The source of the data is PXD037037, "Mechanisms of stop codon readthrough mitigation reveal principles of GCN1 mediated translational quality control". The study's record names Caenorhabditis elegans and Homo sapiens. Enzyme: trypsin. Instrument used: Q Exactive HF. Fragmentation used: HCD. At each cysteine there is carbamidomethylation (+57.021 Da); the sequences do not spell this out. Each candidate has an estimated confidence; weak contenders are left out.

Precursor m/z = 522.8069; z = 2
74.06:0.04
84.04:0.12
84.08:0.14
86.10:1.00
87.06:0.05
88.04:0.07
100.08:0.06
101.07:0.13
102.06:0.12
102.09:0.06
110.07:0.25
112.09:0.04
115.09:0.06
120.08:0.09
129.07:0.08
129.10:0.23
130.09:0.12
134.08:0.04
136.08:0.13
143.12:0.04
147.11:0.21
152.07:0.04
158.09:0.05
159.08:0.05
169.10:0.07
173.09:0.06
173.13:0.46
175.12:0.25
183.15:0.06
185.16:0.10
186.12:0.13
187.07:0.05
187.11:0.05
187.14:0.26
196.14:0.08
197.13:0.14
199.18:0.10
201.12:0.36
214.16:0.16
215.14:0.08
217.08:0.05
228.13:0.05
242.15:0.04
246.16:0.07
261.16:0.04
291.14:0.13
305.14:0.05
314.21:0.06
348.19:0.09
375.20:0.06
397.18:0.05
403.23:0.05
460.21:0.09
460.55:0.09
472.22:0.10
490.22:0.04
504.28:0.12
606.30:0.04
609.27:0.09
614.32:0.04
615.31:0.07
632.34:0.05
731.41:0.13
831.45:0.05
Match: SLIVQGVSNK
Chance of being right: 99%
Formula: C45H81N13O15 | Precursor error: +1.7 ppm | Explained intensity: 47% | Backbone bonds with an ion: 7 of 9 | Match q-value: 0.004 | Protein's organism: Caenorhabditis elegans | Observed mass: 1043.599 Da | Residues whose order the peaks leave open: S1-L2, G6-V7
Ions assigned: immonium Q-NH3 = 84.04, immonium K-NH3 = 84.08, immonium L/I = 86.10, immonium N = 87.06, immonium Q = 101.07, y1-H2O = 129.10, y1-NH3 = 130.09, y1 = 147.11, a2 = 173.13, b2 = 201.12, y2 = 261.16, b3 = 314.21, y3 = 348.19, y5 = 504.28, y6-H2O = 614.32, y6-NH3 = 615.31, y6 = 632.34, y7 = 731.41